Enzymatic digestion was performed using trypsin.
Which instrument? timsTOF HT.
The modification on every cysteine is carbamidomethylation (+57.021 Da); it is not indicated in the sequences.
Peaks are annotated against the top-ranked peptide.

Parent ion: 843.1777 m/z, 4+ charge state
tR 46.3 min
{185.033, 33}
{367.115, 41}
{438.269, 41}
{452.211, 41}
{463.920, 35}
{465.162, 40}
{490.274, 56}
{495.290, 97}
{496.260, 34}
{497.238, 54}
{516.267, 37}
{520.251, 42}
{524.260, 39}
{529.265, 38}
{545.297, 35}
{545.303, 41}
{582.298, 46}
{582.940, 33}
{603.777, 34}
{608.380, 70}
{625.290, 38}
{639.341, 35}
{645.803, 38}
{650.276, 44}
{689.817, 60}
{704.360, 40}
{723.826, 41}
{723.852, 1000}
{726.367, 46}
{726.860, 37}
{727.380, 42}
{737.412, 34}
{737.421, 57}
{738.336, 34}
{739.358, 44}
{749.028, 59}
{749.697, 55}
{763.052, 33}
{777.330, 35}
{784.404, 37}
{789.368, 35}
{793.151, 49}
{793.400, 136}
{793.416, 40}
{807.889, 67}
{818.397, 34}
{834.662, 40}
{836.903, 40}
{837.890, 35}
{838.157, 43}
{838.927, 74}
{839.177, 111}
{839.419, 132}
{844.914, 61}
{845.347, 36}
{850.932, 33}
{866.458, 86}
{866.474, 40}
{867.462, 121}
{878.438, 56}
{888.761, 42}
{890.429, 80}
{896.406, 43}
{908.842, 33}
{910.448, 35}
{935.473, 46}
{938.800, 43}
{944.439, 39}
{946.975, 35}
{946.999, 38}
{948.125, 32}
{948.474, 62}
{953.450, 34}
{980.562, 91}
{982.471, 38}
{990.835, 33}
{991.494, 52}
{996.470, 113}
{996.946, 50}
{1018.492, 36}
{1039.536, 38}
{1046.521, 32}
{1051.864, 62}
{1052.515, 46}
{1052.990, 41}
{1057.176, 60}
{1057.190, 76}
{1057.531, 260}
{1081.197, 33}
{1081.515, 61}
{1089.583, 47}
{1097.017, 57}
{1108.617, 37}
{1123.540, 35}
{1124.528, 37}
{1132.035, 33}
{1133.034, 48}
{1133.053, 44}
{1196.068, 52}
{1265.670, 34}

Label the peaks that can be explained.
1057.531 [y28+++ isotope], 996.470 [b18++], 839.177 [precursor-NH3++++ isotope], 495.290 [y4], 866.458 [y7], 1057.190 [y28+++], 838.927 [precursor-NH3++++], 608.380 [y5], 807.889 [b15++], 1081.515 [b20++], 689.817 [b13++], 737.421 [y6], 878.438 [b24+++], 490.274 [y8++], 1196.068 [b22++], 1089.583 [y9-H2O], 726.367 [y19+++], 739.358 [b14++], 438.269 [y3], 545.303 [y9-H2O++], 1052.990 [b19++], 529.265 [b5], 946.999 [y16++], 1123.540 [b21-NH3++], 1265.670 [y11], 1132.035 [b21++]

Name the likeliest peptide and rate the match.
SIAEQGNHDIQANVHTEFIGTQLEELGYKK, 0.99